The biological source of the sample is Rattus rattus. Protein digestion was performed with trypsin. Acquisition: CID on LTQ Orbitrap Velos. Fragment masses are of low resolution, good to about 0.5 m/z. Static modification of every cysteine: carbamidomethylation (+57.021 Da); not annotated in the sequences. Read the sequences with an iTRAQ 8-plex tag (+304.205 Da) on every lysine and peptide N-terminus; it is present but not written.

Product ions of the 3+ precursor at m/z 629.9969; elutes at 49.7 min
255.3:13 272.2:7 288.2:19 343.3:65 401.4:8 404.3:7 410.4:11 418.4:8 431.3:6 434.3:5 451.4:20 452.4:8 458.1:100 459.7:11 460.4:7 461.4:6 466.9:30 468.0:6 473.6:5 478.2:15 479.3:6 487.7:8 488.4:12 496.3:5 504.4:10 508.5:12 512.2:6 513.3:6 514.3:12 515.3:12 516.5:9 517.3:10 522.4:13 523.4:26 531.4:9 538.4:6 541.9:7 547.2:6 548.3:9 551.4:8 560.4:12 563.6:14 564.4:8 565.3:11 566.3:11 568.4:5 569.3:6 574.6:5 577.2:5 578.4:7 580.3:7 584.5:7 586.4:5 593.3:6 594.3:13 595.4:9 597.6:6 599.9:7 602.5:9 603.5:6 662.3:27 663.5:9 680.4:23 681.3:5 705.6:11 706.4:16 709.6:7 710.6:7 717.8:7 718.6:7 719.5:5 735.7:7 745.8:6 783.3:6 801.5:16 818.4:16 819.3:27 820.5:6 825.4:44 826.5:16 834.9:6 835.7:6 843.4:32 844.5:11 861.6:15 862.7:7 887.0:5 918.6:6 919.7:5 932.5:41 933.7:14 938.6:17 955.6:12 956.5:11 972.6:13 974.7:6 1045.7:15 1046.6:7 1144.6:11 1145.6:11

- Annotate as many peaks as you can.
  - y5, 478.2
- y6 +S, 565.3
- y7 +D, 680.4
- y8 +Y, 843.4
- b2 +AQ, 504.4
- b6, 932.5
- b7 +L, 1045.7
- b7^2, 523.4
- b13^2, 818.4
- b14^2 +H, 887.0
- y6-H2O, 547.2
- b7-H2O^2, 514.3
- b9^2 or y7-H2O, 662.3
- y5 13C, 479.3
- y7 13C, 681.3
- y8 13C, 844.5
- b6 13C, 933.7
- b7 13C, 1046.6

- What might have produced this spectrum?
  AQVDTLLYDSPGAHP
Estimated probability: 0.99

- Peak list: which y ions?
  y5, y6, y7 and y8.

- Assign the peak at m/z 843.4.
  Ion y8 is the peak at m/z 843.4: the last 8 residues (YDSPGAHP), charge 1+.

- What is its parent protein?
  Spermatogenesis-associated protein 2 PUB-like domain-containing protein (Spata2L, A6IZX2, Rattus norvegicus), residues 412 to 426.